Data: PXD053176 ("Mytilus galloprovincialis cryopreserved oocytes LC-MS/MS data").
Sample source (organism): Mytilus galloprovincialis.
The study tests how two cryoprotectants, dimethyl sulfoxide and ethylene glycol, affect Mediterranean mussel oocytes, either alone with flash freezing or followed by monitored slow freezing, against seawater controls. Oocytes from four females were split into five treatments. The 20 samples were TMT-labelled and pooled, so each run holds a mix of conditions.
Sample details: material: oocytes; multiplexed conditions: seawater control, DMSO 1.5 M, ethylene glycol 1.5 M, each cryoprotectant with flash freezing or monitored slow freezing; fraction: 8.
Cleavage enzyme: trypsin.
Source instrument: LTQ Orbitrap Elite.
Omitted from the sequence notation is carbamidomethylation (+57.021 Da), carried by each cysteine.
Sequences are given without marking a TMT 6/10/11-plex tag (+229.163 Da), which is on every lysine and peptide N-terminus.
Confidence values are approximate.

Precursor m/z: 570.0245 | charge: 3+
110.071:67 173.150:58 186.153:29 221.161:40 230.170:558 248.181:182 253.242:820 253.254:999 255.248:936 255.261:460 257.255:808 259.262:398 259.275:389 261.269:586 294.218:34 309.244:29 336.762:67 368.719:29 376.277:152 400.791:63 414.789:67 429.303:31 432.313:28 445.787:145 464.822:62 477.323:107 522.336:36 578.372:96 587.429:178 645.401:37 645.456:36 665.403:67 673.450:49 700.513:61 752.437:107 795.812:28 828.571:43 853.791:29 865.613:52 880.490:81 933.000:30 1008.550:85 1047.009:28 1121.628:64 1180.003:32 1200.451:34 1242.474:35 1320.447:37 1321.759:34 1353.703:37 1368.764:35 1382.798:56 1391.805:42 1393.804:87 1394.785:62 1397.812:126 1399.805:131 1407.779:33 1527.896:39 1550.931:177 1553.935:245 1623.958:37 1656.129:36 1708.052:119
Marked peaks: {"376.277": "y1", "477.323": "y2", "578.372": "y3", "665.403": "y4", "752.437": "y5", "880.490": "y6", "1008.550": "y7", "1121.628": "y8", "587.429": "b1", "294.218": "b1²⁺", "700.513": "b2", "828.571": "b3", "414.789": "b3²⁺", "522.336": "b5²⁺", "1708.052": "precursor", "230.170": "intact tag"}
Sequences that fit: {"KLQQSSTTK": 0.90}
PTMs: only the fixed ones; Calculated mass: 1707.0499 Da; Precursor error: +1.0 ppm; Matched intensity: 19%; Bonds covered: 8 of 8; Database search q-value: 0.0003; Protein match: Ribonucleoside-diphosphate reductase subunit M1 (MGAL_10B016228, A0A8B6FGC7); Protein positions: 394-402; Observed mass: 1707.052 Da; Order not shown by the fragments: none